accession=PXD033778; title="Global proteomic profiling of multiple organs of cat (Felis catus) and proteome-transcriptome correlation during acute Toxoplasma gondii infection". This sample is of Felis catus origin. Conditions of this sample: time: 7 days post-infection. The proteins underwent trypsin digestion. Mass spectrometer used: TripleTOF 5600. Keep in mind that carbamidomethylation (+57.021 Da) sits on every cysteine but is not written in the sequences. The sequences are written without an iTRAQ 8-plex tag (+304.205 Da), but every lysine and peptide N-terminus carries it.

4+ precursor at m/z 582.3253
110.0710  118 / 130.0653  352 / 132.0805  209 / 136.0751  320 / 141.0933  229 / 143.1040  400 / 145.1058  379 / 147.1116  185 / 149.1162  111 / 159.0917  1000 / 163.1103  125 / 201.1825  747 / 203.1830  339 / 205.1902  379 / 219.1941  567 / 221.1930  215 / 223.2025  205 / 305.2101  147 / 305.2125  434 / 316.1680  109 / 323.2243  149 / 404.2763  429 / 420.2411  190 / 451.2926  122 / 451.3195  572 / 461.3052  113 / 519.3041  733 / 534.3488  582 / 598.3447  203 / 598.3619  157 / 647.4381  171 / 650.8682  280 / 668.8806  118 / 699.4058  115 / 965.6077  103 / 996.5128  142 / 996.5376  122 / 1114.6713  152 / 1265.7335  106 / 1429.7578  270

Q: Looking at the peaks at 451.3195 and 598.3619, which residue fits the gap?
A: The peaks are 147.0424 apart, matching methionine (M) with oxidation with residue mass 147.0354.

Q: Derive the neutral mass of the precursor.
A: From (m/z − 1.00728) × 4 we get 2325.272 Da.

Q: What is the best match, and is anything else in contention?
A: VDYKADEWLM[Oxidation]K [0.99]

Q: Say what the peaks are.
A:
y1: 451.3195
y2: 598.3619
b1: 404.2763
b2: 519.3041
b4: 1114.6713
b6++: 650.8682
b7: 1429.7578
y2-CH4SO: 534.3488
y3-CH4SO: 647.4381
immonium Y: 136.0751
immonium W: 159.0917
whole tag: 305.2101